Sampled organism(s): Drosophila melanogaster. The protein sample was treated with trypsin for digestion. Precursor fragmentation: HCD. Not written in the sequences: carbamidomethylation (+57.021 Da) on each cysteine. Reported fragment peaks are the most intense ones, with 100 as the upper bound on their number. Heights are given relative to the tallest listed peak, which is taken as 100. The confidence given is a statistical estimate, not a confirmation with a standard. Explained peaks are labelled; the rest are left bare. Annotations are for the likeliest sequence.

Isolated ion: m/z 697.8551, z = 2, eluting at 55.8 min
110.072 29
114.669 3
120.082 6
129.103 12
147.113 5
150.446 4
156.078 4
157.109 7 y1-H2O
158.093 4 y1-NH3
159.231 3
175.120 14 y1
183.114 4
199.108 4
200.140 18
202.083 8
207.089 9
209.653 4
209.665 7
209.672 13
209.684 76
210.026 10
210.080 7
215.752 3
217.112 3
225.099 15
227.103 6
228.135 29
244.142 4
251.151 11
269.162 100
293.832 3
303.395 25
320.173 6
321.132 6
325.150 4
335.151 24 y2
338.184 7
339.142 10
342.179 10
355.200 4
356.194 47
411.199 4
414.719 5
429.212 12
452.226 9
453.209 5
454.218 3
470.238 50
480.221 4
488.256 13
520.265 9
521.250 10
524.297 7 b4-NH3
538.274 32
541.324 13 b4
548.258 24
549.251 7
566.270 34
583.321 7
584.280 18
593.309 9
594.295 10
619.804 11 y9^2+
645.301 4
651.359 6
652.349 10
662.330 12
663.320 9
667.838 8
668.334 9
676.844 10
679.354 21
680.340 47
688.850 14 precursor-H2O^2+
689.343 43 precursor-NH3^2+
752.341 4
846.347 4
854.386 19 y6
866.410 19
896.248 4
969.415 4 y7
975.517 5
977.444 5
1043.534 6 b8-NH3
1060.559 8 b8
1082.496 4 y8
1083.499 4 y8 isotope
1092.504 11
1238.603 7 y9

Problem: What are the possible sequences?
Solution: RRLDYQVECR - very high, 99%

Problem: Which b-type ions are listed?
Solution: b4 and b8.

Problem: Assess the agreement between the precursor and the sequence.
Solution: The error is +5.1 ppm relative to the theoretical m/z of 697.8515.

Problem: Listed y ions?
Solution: y1, y2, y6, y7, y8 and y9.

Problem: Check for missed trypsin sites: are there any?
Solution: 2 in total, after R1 and R2.